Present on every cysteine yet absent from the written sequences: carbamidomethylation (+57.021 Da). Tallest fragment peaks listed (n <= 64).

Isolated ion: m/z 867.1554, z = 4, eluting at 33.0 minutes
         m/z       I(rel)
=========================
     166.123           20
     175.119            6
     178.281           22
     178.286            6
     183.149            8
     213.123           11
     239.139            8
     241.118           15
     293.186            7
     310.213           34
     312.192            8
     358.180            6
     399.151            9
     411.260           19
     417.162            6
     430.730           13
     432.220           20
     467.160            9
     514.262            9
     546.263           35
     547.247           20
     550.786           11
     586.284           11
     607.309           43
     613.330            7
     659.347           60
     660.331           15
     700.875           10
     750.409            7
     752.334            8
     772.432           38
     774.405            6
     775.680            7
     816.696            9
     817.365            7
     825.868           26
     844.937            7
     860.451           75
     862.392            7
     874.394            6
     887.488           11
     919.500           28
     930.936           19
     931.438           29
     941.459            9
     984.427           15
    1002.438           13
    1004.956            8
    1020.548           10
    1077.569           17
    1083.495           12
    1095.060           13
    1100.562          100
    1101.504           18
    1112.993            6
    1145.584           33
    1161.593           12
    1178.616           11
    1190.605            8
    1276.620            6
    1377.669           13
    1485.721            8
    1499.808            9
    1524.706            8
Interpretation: ETGEVKDQDVFM[Oxidation]GDFPIM[Oxidation]TDTGTFIINGAER 90%
Mods: oxidation on M12 and oxidation on M18 | Calculated monoisotopic mass: 3464.5752 Da | Mass error: +5.0 ppm | Bond coverage: 12 of 30 | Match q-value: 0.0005 | Neutral mass: 3464.592 Da
Ion assignments:
y6: 659.347
y7: 772.432
y5: 546.263
y8: 919.500
y4: 432.220
b10: 1101.504
y10: 1077.569
b9-H2O: 984.427
b9: 1002.438
y13-NH3: 1377.669
b10-H2O: 1083.495
y11-NH3: 1161.593
y11: 1178.616
y9: 1020.548
FM[Oxidation]GD internal: 467.160
b4-H2O: 399.151
y17-NH3^2: 941.459
y14-NH3: 1524.706
y1: 175.119
y12-NH3: 1276.620
b4: 417.162
PIM[Oxidation] internal: 358.180

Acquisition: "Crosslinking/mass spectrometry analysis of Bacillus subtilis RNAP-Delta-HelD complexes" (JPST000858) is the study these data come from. Recorded for this sample: organism: Bacillus subtilis; material: purified RNA polymerase complex; genotype: RNAP from helD and rpoE (delta) deletion strain; treatment: none (RNAP alone); extract: SEC-enriched crosslinked peptides; fraction: SEC fraction 5. Proteins were proteolysed with trypsin. Spectrometer: Orbitrap Fusion Lumos.